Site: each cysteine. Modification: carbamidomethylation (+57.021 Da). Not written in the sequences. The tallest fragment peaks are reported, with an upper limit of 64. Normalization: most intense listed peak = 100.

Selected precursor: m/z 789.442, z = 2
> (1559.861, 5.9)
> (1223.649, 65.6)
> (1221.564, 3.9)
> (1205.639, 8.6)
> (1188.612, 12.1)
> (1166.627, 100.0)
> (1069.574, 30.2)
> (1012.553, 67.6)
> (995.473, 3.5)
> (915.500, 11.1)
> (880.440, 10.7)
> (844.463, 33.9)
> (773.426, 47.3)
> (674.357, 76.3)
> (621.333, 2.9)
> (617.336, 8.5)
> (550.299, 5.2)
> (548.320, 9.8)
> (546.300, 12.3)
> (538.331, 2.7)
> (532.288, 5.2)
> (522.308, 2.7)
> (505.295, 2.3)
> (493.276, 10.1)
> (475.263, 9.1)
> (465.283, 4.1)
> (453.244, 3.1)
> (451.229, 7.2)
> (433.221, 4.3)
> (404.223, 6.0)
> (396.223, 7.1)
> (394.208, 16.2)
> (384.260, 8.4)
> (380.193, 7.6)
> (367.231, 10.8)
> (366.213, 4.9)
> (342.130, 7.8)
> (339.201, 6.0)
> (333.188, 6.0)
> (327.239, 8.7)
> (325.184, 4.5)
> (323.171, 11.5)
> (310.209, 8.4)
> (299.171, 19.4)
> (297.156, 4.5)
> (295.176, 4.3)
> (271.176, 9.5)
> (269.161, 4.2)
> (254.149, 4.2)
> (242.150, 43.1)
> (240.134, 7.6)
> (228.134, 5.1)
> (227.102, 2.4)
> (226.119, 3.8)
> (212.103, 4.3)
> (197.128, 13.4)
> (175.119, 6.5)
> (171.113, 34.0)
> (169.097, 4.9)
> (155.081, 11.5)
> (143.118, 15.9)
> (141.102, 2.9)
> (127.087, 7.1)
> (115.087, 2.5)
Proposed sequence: LGALGPGPAAVGAAAAASR
ID confidence: firm, 99%
Modified residues: none; Chemical formula: C68H116N22O21; Intensity explained: 81%; Bond coverage: 16 of 18; Observed mass: 1576.869 Da; Stretches of unproven order: L1-G2, A17-S18
Assignments:
> (1559.861, 5.9) <?>
> (1223.649, 65.6) <y15>
> (1221.564, 3.9) <?>
> (1205.639, 8.6) <y15-18>
> (1188.612, 12.1) <?>
> (1166.627, 100.0) <y14>
> (1069.574, 30.2) <y13>
> (1012.553, 67.6) <y12>
> (995.473, 3.5) <?>
> (915.500, 11.1) <y11>
> (880.440, 10.7) <?>
> (844.463, 33.9) <y10>
> (773.426, 47.3) <y9>
> (674.357, 76.3) <y8>
> (621.333, 2.9) <?>
> (617.336, 8.5) <y7>
> (550.299, 5.2) <?>
> (548.320, 9.8) <b7-18>
> (546.300, 12.3) <y6>
> (538.331, 2.7) <?>
> (532.288, 5.2) <?>
> (522.308, 2.7) <?>
> (505.295, 2.3) <?>
> (493.276, 10.1) <int(PGPAAV)>
> (475.263, 9.1) <y5>
> (465.283, 4.1) <?>
> (453.244, 3.1) <?>
> (451.229, 7.2) <?>
> (433.221, 4.3) <?>
> (404.223, 6.0) <y4>
> (396.223, 7.1) <int(PAAVG)>
> (394.208, 16.2) <int(PGPAA)>
> (384.260, 8.4) <?>
> (380.193, 7.6) <?>
> (367.231, 10.8) <?>
> (366.213, 4.9) <?>
> (342.130, 7.8) <?>
> (339.201, 6.0) <int(ALGP)>
> (333.188, 6.0) <y3>
> (327.239, 8.7) <?>
> (325.184, 4.5) <int(LGPG)>
> (323.171, 11.5) <int(PGPA)>
> (310.209, 8.4) <?>
> (299.171, 19.4) <int(GALG)>
> (297.156, 4.5) <int(GPAA)>
> (295.176, 4.3) <?>
> (271.176, 9.5) <?>
> (269.161, 4.2) <?>
> (254.149, 4.2) <?>
> (242.150, 43.1) <b3>
> (240.134, 7.6) <int(PAA)>
> (228.134, 5.1) <int(AVG)>
> (227.102, 2.4) <?>
> (226.119, 3.8) <int(GPA)>
> (212.103, 4.3) <int(GPG)>
> (197.128, 13.4) <?>
> (175.119, 6.5) <y1>
> (171.113, 34.0) <b2>
> (169.097, 4.9) <int(PA)>
> (155.081, 11.5) <int(GP)>
> (143.118, 15.9) <a2>
> (141.102, 2.9) <int(PA-28)>
> (127.087, 7.1) <int(GP-28)>
> (115.087, 2.5) <?>

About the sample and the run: Organisms in this study: Spodoptera frugiperda and Trichoplusia ni. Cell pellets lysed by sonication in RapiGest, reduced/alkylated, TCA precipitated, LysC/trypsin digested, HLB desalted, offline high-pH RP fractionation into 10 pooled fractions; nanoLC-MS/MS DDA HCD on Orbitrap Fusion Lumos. Experimental condition: strain: Sf21; material: cells; extract: tryptic peptides, high pH reversed-phase prefractionated; method: MaxQuant Andromeda peak list, HCD FTMS. Digest: trypsin. Fragment m/z values are singly charged equivalents where a charge could be assigned, and as recorded otherwise.